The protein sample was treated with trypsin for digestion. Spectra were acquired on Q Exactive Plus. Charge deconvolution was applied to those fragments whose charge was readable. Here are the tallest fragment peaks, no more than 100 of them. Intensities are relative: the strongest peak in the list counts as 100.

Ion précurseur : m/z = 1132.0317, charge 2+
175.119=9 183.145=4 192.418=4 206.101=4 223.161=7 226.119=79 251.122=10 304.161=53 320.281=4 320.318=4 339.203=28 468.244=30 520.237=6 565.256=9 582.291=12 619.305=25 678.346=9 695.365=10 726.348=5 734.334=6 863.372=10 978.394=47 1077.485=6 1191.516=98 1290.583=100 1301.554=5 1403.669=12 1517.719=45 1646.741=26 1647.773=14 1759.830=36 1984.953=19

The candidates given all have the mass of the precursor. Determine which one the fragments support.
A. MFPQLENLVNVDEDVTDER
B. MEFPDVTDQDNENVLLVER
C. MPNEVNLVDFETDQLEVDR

Choose A, MFPQLENLVNVDEDVTDER. For the b and y ions, the match counts are 15 for A, 2 for B and 1 for C.

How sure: secure, 99%
Identified fragments: y1+ at 175.12; internal PQ at 226.12; a2+ at 251.12; y2+ at 304.16; internal PQL at 339.20; internal PQLE at 468.24; y4+ at 520.24; internal PQLEN at 582.29; y5+ at 619.31; y6+ at 734.33; y7+ at 863.37; y8+ at 978.39; y9+ at 1077.49; y10+ at 1191.52; y11+ at 1290.58; y12+ at 1403.67; y13+ at 1517.72; y14+ at 1646.74; y15+ at 1759.83; y17+ at 1984.95